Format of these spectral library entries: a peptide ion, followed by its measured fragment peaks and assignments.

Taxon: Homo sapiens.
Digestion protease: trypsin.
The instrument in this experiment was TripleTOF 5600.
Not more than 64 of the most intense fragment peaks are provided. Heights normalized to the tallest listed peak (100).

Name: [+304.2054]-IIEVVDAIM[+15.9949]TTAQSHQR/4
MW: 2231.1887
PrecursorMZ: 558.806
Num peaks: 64
139.0857 5
141.0972 7
143.1030 11
145.1052 10
147.1087 7
175.1215 7 y1
180.1025 4
183.1137 5
185.0946 4
201.1234 5
201.1823 11
205.1921 4
215.1047 10
215.1416 4
219.1922 6
243.1334 7
247.0712 4
249.0866 4
286.1441 13
300.1554 7 int. DAI
303.1812 6 y2
304.2118 6
305.2085 18
314.1737 4 int. VVD
390.3002 11 a1
413.1125 6
415.1042 4
417.2898 5
418.2960 79 b1
440.2379 6 y3
449.1583 4
451.3148 19
467.0773 5
485.1297 13
487.1303 14
501.3322 20
521.1081 37
523.1080 100
527.2763 11 y4
531.3753 32 b2
564.3981 10
614.4209 8
632.4298 4 a3
655.3149 8 y5
656.3300 2
659.4223 3
660.4226 64 b3
687.8414 2
688.3260 2
709.3323 2 y6-NH3
726.3606 15 y6
759.4839 14 b4
763.4041 3
772.4941 2
782.4696 2
810.4182 2
827.4154 15 y7
834.4559 2
910.4214 3
928.4638 19 y8
993.4807 2
1011.5090 14
1075.5000 4 y9
1117.4946 5
Reliability: 0.99

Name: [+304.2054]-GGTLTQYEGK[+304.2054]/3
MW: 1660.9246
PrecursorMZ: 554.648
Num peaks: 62
136.0775 100 imm Y
141.0975 21
143.1051 36
145.1051 42
158.0924 21
161.1117 13
175.1213 27
187.1410 15
201.1840 63
202.0854 11
203.1831 23
219.1922 74
221.1969 11
223.2008 11
230.1132 17 int. TQ
233.1319 11
247.1102 19
265.1193 17
288.2049 15
305.2094 15 cleaved tag
358.7163 21
362.2322 17 b1
367.7237 12
418.2960 17
419.2552 27 b2
420.2433 12
451.3134 38 y1
476.2679 23
492.3051 23 a3
502.2878 32 b3-H2O
508.3410 70 y2
520.3022 100 b3
615.3760 13 b4-H2O
619.3743 11 y3-H2O
633.3848 51 b4
637.3843 34 y3
689.4135 9
690.3478 11
706.4335 9
716.4141 19 b5-H2O
717.3961 6
734.4191 19
799.4615 6
800.4420 30 y4
803.4058 12
804.4210 5
804.5354 8
844.4950 17 b6-H2O
862.4847 51 b6
911.4454 6
933.4934 6
945.4969 6
961.5044 6
964.5212 6
1025.5902 6
1107.6364 88
1183.7089 2
1208.7599 2
1305.7257 2
1336.5095 2
1467.2836 2
1480.6759 2
Reliability: 0.99

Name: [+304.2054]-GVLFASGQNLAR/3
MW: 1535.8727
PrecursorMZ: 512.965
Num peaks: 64
102.0573 5
103.0556 5
136.0774 7
139.0886 6
141.0983 11
143.1033 9
145.0622 6 int. SG
145.1077 11
147.1106 9
149.1201 5
158.0931 9 y1-NH3
159.0836 9
161.1137 4
163.1109 5
175.1204 24 y1
186.0867 7 int. GQ
191.1215 5
201.1853 25
203.1838 9
205.1939 5
215.1280 5
219.1125 5 int. FA
219.1948 16
221.1984 6
228.1381 4
229.1314 6 y2-NH3
246.1526 7 y2
283.1085 5
300.1333 5
304.2284 6
305.2177 16
359.2403 6 y3
361.2357 6
362.2337 67 b1
418.2977 9
433.3094 52 a2
440.2800 6
451.3170 23
456.2588 10 y4-NH3
460.3027 6
461.3049 100 b2
468.2751 12
469.2667 5
473.2868 14 y4
502.2718 4
534.3598 10
546.3865 9 a3
573.3831 5
574.3823 65 b3
576.3201 5
581.3558 5
584.3116 4 y5-NH3
598.3493 6
601.3325 7 y5
641.3464 4 y6-NH3
658.3611 23 y6
693.4706 5
696.3899 7
697.3769 5
721.4467 16 b4
745.3903 53 y7
816.4317 22 y8
825.4151 10
963.5106 13 y9
Reliability: 0.99

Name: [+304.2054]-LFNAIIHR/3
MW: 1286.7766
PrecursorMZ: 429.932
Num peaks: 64
110.0723 23 imm H
112.0868 5 imm R-NH3
141.0678 5
141.1023 7
143.1003 14
145.1046 9
147.0668 8
153.1100 17
155.0946 5
158.0920 7 y1-NH3
166.0624 9
175.1197 49 y1
201.1873 7
208.9549 5
217.0978 5
219.1894 5
234.1299 10
251.1493 17 int. IH
262.1233 14
277.1476 5
278.1250 6
288.1372 10
294.1782 6
295.1542 15 y2-NH3
299.1777 5
304.2281 9
305.2090 13
312.1781 29 y2
324.9890 4
333.1521 3
341.0181 24
375.7173 3
390.2931 7
393.1270 7
401.2213 7
408.2446 5
416.2911 3
417.2934 17
418.2950 100 b1
425.2653 87 y3
461.2291 3
537.3659 9 a2
538.3510 39 y4
539.3770 3
548.3395 5 b7-H2O^2
565.3622 21 b2
592.3491 3 y5-NH3
609.3870 24 y5
651.4127 2 a3
678.4006 6
679.4042 36 b3
706.4091 7 y6-NH3
722.4439 5
723.4274 23 y6
734.3916 4
750.4472 21 b4
760.4794 2
846.4989 3 b5-NH3
853.4440 2
863.5364 4 b5
870.4551 2
870.5450 3
921.5065 1
1127.7178 3
Reliability: 0.99

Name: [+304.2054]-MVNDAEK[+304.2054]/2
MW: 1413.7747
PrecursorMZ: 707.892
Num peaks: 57
139.0860 3
141.0957 5
143.1005 8
145.1025 4
147.1052 3
201.1817 22
203.1898 2
205.1921 4
219.1957 7
220.2037 2
221.1967 3
223.1998 4
305.2106 4 cleaved tag
376.2401 3
388.2664 2
408.2506 2 a1
434.2528 2
436.2488 15 b1
451.3153 7 y1
507.3055 2
535.3161 6 b2
580.3414 3
605.4123 4
649.3660 4 b3
651.3967 5 y3
652.3835 2
764.4141 4
765.3927 2
766.4370 2 y4
835.4253 2 b5
862.4754 2
880.4185 2
880.4799 4 y5
964.4963 4
979.5192 2 y6
979.5870 2
980.5278 3
982.5307 2
1092.5459 2
1093.5933 2
1110.5864 13
1111.5601 10
1111.6196 3
1112.5397 2
1192.5663 2
1194.5883 2
1196.6104 2
1197.5562 2
1198.6267 1
1250.6638 2
1252.6211 1
1267.6666 2
1268.7050 1
1269.6780 1
1271.6794 3
1274.7021 1
1414.7681 100 parent
Reliability: 0.99